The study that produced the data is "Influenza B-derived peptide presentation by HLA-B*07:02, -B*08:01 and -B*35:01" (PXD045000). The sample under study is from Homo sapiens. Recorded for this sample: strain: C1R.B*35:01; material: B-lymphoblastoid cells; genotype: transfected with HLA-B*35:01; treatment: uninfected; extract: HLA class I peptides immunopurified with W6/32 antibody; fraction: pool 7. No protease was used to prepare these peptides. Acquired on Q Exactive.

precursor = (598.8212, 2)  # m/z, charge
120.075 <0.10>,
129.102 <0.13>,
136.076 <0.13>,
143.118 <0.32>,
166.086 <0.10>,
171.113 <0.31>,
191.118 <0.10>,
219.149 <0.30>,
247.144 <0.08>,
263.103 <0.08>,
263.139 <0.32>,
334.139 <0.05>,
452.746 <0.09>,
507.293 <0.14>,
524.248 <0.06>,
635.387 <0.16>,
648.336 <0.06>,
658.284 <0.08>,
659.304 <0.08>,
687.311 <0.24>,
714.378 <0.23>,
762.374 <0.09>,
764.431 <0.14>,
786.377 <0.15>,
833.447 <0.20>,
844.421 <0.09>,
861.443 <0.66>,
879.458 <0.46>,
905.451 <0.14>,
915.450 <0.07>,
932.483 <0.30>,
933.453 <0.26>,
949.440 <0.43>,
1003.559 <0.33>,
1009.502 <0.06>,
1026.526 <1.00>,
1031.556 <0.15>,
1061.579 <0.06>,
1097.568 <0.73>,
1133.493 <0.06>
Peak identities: a(2) at 143.118 | y(1) at 166.086 | b(2) at 171.113 | int(FD) at 263.103 | int(AFD) at 334.139 | y(4) at 507.293 | y(5) at 635.387 | y(6) at 764.431 | y(7)-H2O at 861.443 | y(7) at 879.458 | b(8)-NH3 at 915.450 | b(8) at 932.483 | a(9) at 1003.559 | y(8)-NH3 at 1009.502 | y(8) at 1026.526 | b(9) at 1031.556 | y(9) at 1097.568
Match: VAFDEKKNVF
ID confidence: very strong, 99%
Share of listed intensity explained: 59%
Bond coverage: 8 of 9
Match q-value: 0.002
Source protein: Protein disulfide-isomerase (P4HB, P07237)
Location: 380-389
Likely co-fragmented peptide: FVYKEEHPF, 2+, precursor 598.30. Ions: b(2) at 247.144 | y(2) at 263.139 | y(5) at 658.284 | y(6) at 786.377 | b(7) at 933.453 | y(7) at 949.440